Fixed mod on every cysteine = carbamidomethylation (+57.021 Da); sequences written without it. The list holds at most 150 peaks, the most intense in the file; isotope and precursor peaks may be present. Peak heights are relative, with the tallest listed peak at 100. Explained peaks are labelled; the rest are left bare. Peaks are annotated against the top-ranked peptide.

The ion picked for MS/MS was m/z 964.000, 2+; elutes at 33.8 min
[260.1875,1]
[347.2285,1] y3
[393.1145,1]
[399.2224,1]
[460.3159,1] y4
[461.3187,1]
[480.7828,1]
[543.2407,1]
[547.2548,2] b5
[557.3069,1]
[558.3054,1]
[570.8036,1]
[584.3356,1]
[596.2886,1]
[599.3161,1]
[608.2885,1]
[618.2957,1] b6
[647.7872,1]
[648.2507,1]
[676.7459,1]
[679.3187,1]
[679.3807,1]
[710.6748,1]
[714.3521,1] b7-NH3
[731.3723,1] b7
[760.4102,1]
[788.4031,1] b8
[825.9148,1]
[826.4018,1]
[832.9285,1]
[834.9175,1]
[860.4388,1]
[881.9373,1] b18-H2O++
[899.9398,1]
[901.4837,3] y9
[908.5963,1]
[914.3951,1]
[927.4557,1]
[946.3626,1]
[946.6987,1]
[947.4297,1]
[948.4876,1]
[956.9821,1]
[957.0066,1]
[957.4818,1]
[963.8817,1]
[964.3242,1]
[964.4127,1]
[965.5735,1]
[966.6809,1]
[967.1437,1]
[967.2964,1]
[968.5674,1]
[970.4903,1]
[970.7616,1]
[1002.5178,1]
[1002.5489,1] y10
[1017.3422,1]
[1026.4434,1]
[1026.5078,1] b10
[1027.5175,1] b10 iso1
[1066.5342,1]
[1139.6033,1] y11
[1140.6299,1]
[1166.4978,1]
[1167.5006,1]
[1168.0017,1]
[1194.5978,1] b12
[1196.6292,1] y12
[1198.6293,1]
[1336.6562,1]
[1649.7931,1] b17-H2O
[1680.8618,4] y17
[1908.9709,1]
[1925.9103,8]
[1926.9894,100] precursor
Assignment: FVGENAIGHTPAGSELSIK - uncertain, 60%; else something else - uncertain, 40%
Observed mass: 1925.985 Da

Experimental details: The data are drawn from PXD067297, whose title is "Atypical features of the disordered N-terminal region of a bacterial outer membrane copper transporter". Organism(s): Caulobacter vibrioides NA1000. Conditions of this sample: strain: NA1000; medium: PYE. The protease used was trypsin. Mass spectrometer: timsTOF Pro.